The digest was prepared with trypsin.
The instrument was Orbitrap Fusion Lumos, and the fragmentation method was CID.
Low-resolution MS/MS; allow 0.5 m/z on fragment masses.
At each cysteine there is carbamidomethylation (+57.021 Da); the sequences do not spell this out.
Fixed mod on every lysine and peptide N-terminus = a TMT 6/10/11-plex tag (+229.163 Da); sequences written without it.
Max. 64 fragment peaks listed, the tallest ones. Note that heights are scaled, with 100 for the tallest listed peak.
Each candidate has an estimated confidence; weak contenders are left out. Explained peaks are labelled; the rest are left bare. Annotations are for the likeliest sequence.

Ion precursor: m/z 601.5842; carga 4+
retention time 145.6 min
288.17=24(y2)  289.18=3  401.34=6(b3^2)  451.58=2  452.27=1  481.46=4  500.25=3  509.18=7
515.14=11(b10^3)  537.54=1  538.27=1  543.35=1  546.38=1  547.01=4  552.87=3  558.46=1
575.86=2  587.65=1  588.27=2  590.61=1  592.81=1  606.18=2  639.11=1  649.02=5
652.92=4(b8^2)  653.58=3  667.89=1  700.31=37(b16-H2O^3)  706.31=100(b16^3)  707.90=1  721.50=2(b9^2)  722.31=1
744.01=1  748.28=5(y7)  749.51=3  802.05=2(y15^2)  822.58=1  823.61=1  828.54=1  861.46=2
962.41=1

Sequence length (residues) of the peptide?
Length: 18 residues.

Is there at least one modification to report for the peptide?
No.

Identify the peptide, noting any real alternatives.
KVDFVSGLHTLCGAGDIR - 0.99

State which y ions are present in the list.
y2, y7 and y15.